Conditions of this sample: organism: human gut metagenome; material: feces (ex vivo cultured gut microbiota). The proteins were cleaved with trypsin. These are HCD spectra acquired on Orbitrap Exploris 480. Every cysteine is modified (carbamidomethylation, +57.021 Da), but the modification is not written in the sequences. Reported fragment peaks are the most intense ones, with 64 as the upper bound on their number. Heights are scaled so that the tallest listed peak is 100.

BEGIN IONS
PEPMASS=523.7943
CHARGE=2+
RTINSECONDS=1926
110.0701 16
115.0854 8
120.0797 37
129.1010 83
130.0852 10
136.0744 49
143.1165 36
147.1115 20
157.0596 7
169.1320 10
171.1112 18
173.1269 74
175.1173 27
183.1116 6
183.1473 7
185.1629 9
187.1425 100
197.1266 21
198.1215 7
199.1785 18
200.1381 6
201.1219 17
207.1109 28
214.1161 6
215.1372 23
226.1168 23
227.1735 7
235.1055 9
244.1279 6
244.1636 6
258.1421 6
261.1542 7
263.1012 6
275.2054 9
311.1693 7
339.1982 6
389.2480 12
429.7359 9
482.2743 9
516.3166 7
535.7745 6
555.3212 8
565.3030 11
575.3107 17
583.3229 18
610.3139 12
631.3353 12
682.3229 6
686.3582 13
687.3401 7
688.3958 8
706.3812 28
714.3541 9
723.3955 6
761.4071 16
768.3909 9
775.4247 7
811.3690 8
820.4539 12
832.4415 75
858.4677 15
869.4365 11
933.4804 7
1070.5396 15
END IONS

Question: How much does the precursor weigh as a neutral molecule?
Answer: Computed: 1045.574 Da. Method: (m/z − 1.00728) × 2.

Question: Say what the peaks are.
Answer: {"y1": 175.1173, "a2": 187.1425, "b2-H2O": 197.1266, "b2": 215.1372, "a3": 244.1636, "internal LGS": 258.1421, "y3": 389.2480, "y5": 575.3107, "y6": 688.3958, "y7": 775.4247, "y8": 832.4415}

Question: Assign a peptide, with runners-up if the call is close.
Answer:
* TLGSIADLTR, confident, 99%